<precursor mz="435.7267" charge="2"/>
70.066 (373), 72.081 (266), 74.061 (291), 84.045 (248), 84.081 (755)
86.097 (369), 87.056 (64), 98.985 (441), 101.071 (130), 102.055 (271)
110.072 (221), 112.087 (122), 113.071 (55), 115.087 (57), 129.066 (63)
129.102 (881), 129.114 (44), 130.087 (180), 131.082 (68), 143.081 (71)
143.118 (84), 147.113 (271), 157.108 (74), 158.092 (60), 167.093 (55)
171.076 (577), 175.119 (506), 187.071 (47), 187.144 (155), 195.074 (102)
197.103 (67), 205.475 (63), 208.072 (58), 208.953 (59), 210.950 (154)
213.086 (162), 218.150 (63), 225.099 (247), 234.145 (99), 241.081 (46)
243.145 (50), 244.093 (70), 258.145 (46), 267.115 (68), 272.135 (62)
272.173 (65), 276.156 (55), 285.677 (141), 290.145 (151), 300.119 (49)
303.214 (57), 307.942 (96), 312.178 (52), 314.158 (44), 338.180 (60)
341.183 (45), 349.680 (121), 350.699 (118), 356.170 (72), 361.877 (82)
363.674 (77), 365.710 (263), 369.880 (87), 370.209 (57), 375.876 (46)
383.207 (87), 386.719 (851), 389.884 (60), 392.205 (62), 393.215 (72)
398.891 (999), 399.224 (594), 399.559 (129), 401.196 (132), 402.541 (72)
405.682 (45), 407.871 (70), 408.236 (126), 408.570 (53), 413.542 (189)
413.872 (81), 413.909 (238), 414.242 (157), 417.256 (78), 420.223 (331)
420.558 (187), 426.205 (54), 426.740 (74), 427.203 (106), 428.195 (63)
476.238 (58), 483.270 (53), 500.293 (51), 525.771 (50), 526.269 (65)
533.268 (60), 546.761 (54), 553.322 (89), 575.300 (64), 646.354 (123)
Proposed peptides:
- SHLKDDR - 0.90
Elemental formula: C35H59N13O13
Calculated mass: 869.4355 Da
Error: +3.8 ppm
Cleavages seen: 5 of 6
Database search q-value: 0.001
Identified fragments: 84.08 = Imm-K-NH3 | 86.10 = Imm-L/I | 110.07 = Imm-H | 112.09 = Imm-R-NH3 | 129.11 = Imm-R | 157.11 = y1-H2O | 158.09 = y1-NH3 | 175.12 = y1 | 197.10 = a2 | 225.10 = b2 | 272.14 = y2-H2O | 290.15 = y2 | 338.18 = b3 | 383.21 = y6-H2O++ | 392.21 = y6++ | 427.20 = prec-NH3++ | 533.27 = y4 | 646.35 = y5

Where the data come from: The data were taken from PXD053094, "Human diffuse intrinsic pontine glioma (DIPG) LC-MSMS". Species of origin: Homo sapiens. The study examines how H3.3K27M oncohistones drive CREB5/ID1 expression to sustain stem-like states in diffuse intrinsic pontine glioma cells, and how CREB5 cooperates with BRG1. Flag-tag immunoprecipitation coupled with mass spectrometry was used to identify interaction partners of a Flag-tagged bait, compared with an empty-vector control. Experimental condition: material: anti-Flag immunoprecipitate from whole-cell lysate; extract: Flag affinity pull-down, SDS-PAGE gel bands. Protein cleavage by trypsin. Instrument: Q Exactive HF, HCD.